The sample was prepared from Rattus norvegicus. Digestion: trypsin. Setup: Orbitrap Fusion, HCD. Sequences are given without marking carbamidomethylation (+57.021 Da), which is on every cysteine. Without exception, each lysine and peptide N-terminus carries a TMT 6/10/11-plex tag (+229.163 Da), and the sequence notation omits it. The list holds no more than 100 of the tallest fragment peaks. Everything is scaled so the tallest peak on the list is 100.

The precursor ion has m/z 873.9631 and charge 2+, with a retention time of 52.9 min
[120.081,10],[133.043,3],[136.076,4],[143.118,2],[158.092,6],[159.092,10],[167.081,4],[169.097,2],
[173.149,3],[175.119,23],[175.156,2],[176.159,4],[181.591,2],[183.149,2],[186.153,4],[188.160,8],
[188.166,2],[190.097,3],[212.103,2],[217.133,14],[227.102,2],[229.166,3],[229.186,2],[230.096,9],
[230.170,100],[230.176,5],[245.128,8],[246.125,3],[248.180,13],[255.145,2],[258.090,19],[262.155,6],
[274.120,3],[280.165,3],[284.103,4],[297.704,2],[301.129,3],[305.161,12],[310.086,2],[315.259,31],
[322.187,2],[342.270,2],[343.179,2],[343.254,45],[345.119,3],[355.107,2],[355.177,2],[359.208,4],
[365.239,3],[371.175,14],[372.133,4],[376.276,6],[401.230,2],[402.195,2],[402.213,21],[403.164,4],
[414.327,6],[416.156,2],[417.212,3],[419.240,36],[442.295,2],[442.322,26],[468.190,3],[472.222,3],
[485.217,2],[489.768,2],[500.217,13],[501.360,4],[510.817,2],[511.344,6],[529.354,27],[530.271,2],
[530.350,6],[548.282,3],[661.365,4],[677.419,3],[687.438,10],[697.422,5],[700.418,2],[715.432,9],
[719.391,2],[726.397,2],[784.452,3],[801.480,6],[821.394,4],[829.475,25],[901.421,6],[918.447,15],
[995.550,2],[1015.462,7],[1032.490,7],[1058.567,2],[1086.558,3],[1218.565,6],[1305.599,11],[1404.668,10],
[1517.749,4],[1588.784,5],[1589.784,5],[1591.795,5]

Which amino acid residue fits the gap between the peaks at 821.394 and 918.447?
The distance between the peaks is 97.053, which fits the residue mass of proline (P), 97.053.

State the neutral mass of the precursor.
Neutral mass: 1745.912 Da; formula: (m/z − 1.00728) × 2.

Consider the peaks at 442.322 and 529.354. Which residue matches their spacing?
With a residue mass of 87.032, serine (S) matches the gap of 87.032.

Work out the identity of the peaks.
120.081 imm. F
133.043 imm. C(cam)
158.092 y1-NH3
159.092 imm. W
175.119 y1
212.103 NP internal
217.133 PF-CO internal
227.102 EP internal
230.096 PC-CO internal
230.170 tag ion
245.128 PF internal
246.125 SW-CO internal
258.090 PC internal
274.120 SW internal
301.129 WN internal
305.161 y2-NH3
315.259 a1
322.187 y2
343.254 b1
371.175 PCL internal
372.133 NPC internal
401.230 y3-H2O
402.195 y6-H2O++
402.213 y3-NH3
403.164 CLE internal
414.327 a2
419.240 y3
442.322 b2
485.217 SWNP internal
500.217 PCLE internal
501.360 a3
511.344 b3-H2O
529.354 b3
530.271 y4-H2O
548.282 y4
661.365 y5
687.438 a4
697.422 b4-H2O
715.432 b4
801.480 a5
821.394 y6
829.475 b5
901.421 y7-NH3
918.447 y7
1015.462 y8-NH3
1032.490 y8
1058.567 a7
1086.558 b7
1218.565 y9
1305.599 y10
1404.668 y11

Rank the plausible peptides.
LVSWNPCLEPFR, 99%